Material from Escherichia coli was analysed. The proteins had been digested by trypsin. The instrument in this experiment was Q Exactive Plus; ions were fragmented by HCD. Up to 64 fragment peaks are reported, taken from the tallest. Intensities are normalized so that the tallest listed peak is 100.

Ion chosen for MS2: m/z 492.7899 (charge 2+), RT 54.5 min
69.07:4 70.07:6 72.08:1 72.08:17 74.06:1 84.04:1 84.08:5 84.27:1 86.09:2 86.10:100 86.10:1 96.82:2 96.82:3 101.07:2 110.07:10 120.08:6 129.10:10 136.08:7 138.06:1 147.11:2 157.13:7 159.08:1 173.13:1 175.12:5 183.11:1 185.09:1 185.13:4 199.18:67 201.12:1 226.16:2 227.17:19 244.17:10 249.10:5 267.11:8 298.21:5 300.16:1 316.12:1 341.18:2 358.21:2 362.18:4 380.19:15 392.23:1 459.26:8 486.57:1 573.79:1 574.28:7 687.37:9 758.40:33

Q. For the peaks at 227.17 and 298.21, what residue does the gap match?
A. The distance between the peaks is 71.04, which fits the residue mass of alanine (A), 71.04.

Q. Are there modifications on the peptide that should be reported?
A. No reportable modification.

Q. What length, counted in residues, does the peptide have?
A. 9 residues in total.

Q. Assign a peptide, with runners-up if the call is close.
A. IIAIDTNPK, probability 99%

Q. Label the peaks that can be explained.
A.
70.07  P immonium
74.06  T immonium
84.08  K-NH3 immonium
86.10  L/I immonium
129.10  y1-H2O
147.11  y1
157.13  int IA-CO
185.13  int IA
199.18  a2
226.16  y2-H2O
227.17  b2
244.17  y2
298.21  b3
300.16  int AID
341.18  y3-NH3
358.21  y3
459.26  y4
574.28  y5
687.37  y6
758.40  y7

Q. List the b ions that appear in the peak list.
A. b2 and b3.

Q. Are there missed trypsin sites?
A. Count: 0.

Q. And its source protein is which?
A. S-(hydroxymethyl)glutathione dehydrogenase (frmA, Q8X5J4), residues 214 to 222.

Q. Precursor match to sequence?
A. m/z calculated: 492.7898. Resulting error: +0.1 ppm.